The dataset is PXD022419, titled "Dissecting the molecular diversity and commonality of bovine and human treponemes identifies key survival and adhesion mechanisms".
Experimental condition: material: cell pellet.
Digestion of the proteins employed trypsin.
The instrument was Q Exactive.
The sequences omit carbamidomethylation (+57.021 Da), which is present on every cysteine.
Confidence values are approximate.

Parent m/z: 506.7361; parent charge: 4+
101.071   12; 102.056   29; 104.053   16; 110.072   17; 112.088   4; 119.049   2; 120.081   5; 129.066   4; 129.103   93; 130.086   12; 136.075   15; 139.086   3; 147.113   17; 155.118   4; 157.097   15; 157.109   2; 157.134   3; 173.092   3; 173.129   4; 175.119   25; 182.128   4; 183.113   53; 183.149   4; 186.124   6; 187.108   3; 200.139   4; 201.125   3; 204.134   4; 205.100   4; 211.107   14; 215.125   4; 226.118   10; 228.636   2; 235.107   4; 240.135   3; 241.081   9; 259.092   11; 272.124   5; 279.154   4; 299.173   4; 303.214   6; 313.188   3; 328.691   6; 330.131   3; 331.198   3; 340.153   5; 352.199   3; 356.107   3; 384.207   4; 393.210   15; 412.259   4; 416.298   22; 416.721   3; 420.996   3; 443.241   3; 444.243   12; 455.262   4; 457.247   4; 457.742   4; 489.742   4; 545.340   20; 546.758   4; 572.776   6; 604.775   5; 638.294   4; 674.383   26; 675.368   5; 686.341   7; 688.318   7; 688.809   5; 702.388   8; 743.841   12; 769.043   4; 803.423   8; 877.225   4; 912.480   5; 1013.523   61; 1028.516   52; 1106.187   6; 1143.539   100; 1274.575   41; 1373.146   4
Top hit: GKDGVGATMDNM(ox)ELERER (fairly high)
Modifications: oxidation on M12
Calculated monoisotopic mass: 2022.9099 Da
Mass error: +2.7 ppm
Matched intensity: 32%
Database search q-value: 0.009
Order taken from the database: G1-K2, D3-V5, G6-T8, M9-D10, M12-E13, L14-E17
Annotation: imm E (102.056); imm M (104.053); imm R-NH3 (112.088); y1-H2O (157.109); y1 (175.119); b2 (186.124); y3-NH3 (443.241); b5 (457.247); y7++ (489.742); y8++ (546.758); b8 (686.341); y5 (702.388); y8-CH4SO (1028.516); y9-CH4SO (1143.539); y10-CH4SO (1274.575)